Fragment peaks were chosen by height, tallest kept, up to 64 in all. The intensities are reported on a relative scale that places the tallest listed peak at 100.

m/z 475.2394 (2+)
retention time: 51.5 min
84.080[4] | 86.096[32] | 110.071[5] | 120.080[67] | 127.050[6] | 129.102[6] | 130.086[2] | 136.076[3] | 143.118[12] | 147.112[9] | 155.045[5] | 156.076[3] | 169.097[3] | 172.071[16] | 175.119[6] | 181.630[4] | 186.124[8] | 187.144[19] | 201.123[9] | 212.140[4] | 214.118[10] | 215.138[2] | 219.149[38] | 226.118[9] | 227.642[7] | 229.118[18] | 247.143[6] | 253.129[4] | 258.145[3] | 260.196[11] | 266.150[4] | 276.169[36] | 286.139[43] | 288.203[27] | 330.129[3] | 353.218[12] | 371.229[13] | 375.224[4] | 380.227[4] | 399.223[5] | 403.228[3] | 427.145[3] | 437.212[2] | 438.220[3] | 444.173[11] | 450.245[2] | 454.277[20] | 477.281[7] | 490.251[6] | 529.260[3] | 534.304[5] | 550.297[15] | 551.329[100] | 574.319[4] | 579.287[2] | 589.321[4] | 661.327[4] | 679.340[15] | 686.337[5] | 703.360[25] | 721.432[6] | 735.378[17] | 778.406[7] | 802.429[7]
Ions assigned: immonium L/I 86.096 | immonium F 120.080 | b2-NH3 155.045 | b2 172.071 | y1 175.119 | b3-H2O 253.129 | y2 288.203 | y3 403.228 | y7-NH3++ 438.220 | y4 550.297 | y5-H2O 661.327 | y5 679.340 | y6 778.406
Best hit: GNVEFDLR (very high)
Formula: C41H64N12O14
Error: -2.4 ppm
Protein match: At2g27260/F12K2.16 (At2g27260, Q9XIN3)
Position in protein: 188-195
Protein's organism: Arabidopsis thaliana
Stretches of unproven order: G1-N2

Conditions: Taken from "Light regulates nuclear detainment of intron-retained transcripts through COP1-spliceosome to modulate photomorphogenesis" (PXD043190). Sample species: Arabidopsis thaliana. Experimental condition: genotype: DCS2 overexpression (YFP tag); treatment: immunoprecipitation bait DCS2 (YFP tag). enzyme=trypsin. Fragment spectra were generated by HCD and measured on Orbitrap Fusion.